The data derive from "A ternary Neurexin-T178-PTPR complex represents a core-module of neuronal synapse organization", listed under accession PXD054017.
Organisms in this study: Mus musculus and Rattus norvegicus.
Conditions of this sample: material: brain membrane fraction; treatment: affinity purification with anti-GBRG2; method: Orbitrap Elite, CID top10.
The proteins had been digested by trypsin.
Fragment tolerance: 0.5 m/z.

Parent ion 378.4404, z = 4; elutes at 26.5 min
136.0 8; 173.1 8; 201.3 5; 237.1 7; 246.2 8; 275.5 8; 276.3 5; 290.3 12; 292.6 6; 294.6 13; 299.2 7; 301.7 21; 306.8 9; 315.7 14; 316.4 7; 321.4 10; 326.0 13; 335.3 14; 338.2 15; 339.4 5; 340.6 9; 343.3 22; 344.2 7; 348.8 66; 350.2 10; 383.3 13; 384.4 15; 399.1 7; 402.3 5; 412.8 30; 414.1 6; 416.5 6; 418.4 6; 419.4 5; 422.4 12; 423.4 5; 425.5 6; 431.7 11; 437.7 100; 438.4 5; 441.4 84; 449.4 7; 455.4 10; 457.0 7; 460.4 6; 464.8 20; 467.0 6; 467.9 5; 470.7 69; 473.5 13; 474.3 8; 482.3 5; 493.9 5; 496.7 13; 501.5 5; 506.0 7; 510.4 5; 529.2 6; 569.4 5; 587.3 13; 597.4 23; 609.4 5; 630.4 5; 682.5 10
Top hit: TVHYEGGAVS[+27.9949]VHAR (confidence 90%)
Molecular formula: C65H99N21O21 | Mass error: +0.0 ppm | Intensity explained: 53% | Bonds covered: 11 of 13 | Residues whose order the peaks leave open: Y4-E5, A13-R14
Fragment annotation: 136.0 imm(Y), 201.3 b2, 246.2 y2, 315.7 b5^2, 338.2 b3, 348.8 y6^2, 383.3 y3, 384.4 y7^2, 412.8 y8^2, 437.7 y12^3, 441.4 y9^2, 470.7 y13^3, 482.3 y4, 587.3 y11^2, 597.4 y5, 630.4 b5